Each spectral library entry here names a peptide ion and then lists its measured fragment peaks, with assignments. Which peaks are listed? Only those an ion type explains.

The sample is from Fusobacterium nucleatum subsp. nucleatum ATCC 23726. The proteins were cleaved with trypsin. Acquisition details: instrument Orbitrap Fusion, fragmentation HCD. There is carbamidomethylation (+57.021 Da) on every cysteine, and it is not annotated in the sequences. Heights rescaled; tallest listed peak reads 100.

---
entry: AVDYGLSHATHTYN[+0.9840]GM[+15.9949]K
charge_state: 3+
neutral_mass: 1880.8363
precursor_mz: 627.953
mz: [171.11, 286.14, 294.15, 336.12, 351.17, 402.20, 421.21, 422.21, 466.20, 488.22, 556.76, 557.26, 565.26, 588.76, 600.28, 623.27, 632.28, 666.31, 685.33, 708.33, 717.33, 730.32, 766.86, 767.36, 798.86, 803.37, 824.38, 843.40, 847.37, 856.38, 867.38, 904.42, 968.43, 975.46, 1039.46, 1112.52]
intensity: [100, 71, 13, 50, 64, 47, 13, 22, 48, 13, 14, 14, 19, 18, 29, 13, 27, 21, 36, 19, 42, 29, 30, 33, 28, 23, 79, 16, 23, 61, 20, 23, 31, 26, 29, 14]
ion: ["b(2)", "b(3)", "y(2)", "int. DYG", "y(3)", "y(4)-64", "int. YGLS", "b(8)^2", "y(4)", "b(5)-18", "y(10)-64^2", "y(10)-64^2+i", "y(5)-64", "y(10)^2", "y(11)-64^2", "y(11)-18^2", "y(11)^2", "y(6)-64", "y(13)-64^2", "y(13)-18^2", "y(13)^2", "y(6)", "y(14)-64^2", "y(14)-64^2+i", "y(14)^2", "y(7)-64", "y(15)-64^2", "b(8)", "y(15)-18^2", "y(15)^2", "y(7)", "y(8)-64", "y(8)", "y(9)-64", "y(9)", "y(10)-64"]
How sure: high, 99%

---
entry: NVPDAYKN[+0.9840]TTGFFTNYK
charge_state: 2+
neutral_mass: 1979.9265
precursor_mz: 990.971
mz: [185.09, 186.12, 213.09, 214.12, 244.13, 284.12, 292.17, 310.18, 407.19, 424.22, 447.19, 508.25, 525.27, 575.29, 655.31, 876.41, 884.42, 960.43, 977.47, 1078.51, 1176.54, 1193.54, 1321.65, 1484.72]
intensity: [5, 100, 37, 18, 6, 85, 18, 32, 15, 25, 26, 7, 27, 20, 8, 26, 42, 7, 17, 48, 14, 75, 28, 9]
ion: ["int. PD-28", "a(2)", "int. PD", "b(2)", "int. KN[+0.9840]", "int. PDA", "y(2)-18", "y(2)", "y(3)-17", "y(3)", "int. PDAY", "y(4)-17", "y(4)", "int. PDAYK", "b(12)^2", "y(7)", "y(15)^2", "y(8)-17", "y(8)", "y(9)", "y(10)-17", "y(10)", "y(11)", "y(12)"]
How sure: high, 98%

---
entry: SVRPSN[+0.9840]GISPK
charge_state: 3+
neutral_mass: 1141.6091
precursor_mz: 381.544
mz: [112.09, 129.10, 130.09, 147.11, 157.10, 159.11, 172.11, 187.11, 226.16, 244.17, 256.18, 331.20, 341.19, 343.21, 456.22, 478.76, 499.30, 501.30, 509.28, 527.29, 598.33, 616.33, 642.32, 671.34, 685.35, 699.34, 784.43, 812.42]
intensity: [7, 46, 27, 41, 16, 100, 7, 11, 21, 84, 8, 46, 5, 27, 29, 15, 7, 24, 5, 6, 12, 7, 10, 9, 10, 18, 7, 5]
ion: ["immonium R-17", "y(1)-18", "y(1)-17", "y(1)", "y(3)-18^2", "a(2)", "b(3)^2", "b(2)", "y(2)-18", "y(2)", "int. VR", "y(3)", "int. RPS", "b(3)", "int. RPSN[+0.9840]", "y(9)^2", "a(5)", "y(5)", "b(5)-18", "b(5)", "y(6)-18", "y(6)", "b(6)", "a(7)", "y(7)-18", "b(7)", "a(8)", "b(8)"]
How sure: high, 99%